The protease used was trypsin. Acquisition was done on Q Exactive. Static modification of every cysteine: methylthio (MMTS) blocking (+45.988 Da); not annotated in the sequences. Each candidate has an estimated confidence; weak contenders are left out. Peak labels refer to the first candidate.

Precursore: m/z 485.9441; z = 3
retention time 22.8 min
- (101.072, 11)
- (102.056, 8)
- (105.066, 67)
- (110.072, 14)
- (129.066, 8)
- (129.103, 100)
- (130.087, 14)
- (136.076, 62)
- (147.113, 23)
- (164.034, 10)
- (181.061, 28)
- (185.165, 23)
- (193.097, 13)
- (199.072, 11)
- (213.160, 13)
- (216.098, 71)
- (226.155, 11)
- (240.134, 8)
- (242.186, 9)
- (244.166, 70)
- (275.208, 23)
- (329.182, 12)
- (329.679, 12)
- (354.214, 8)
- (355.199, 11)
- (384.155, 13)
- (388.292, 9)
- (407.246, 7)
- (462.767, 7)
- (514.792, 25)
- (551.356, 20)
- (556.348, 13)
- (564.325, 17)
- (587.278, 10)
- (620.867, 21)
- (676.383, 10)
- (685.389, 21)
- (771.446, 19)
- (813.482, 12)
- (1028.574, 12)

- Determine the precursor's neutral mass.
  1454.810 Da, which is the difference m/z − 1.00728 multiplied by 3.

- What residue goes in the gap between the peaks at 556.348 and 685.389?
  Delta = 129.041; match: glutamate (E) (residue mass 129.043).

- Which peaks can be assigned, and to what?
  * 101.072 = imm. Q
* 102.056 = imm. E
* 129.103 = y1-H2O
* 130.087 = y1-NH3
* 147.113 = y1
* 185.165 = int LV-CO
* 199.072 = b2-NH3
* 213.160 = int LV
* 216.098 = b2
* 226.155 = y2-H2O
* 244.166 = y2
* 329.182 = b3
* 354.214 = y3-H2O
* 355.199 = y3-NH3
* 407.246 = y7^2
* 462.767 = y8-NH3^2
* 514.792 = y9^2
* 556.348 = y5
* 564.325 = y10^2
* 620.867 = y11^2
* 676.383 = y12-NH3^2
* 685.389 = y6
* 813.482 = y7
* 1028.574 = y9

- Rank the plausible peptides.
  SQLVSQKEAIQPK
P(correct): 99%

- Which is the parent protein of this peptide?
  Unconventional myosin-Va (Myo5a, Q99104), residues 1271 to 1283.